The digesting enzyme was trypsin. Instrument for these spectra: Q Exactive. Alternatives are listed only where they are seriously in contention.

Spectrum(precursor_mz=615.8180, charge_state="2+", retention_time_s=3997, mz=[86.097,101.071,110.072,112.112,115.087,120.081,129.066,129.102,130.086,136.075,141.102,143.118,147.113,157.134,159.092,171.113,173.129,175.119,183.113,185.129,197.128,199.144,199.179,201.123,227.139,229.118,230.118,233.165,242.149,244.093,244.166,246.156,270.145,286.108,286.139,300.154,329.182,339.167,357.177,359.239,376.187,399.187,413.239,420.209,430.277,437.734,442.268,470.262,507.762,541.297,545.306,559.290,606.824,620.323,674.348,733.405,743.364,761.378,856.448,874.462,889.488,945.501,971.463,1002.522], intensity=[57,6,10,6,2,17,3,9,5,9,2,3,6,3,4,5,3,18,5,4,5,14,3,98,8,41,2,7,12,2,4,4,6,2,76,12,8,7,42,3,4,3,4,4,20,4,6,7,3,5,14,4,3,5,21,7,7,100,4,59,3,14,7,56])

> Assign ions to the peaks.
175.119,y1+ +R
246.156,y2+ +A
359.239,y3+ +L
430.277,y4+ +A
545.306,y5+ +D
674.348,y6+ +E
761.378,y7+ +S
874.462,y8+ +L
437.734,y8++
945.501,y9+ +A
1002.522,y10+ +G
229.118,b2+ +DL
286.139,b3+ +G
357.177,b4+ +A
470.262,b5+ +L
743.364,y7-H2O+
856.448,y8-H2O+
339.167,b4-H2O+
201.123,a2+
329.182,a4+
442.268,a5+
101.071,internal GA-CO
129.066,internal GA
143.118,internal LG-CO
157.134,internal AL-CO
171.113,internal LG
185.129,internal AL
242.149,internal LGA
300.154,internal DAL
86.097,imm. L/I

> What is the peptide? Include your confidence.
DLGALSEDALAR, probability 99%

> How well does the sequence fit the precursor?
The expected m/z is 615.8199, making the error -3.0 ppm.

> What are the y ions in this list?
y1, y2, y3, y4, y5, y6, y7, y8, y9 and y10.

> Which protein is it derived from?
ABC transporter ATP-binding protein (F7D13_00135, A0ABX6EDF1, Methylocystis rosea), residues 72 to 83 (not unique: other genes encoding it, 1).

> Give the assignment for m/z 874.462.
Peak m/z 874.462 -> y8+: the last 8 residues (LSEDALAR), charge 1+.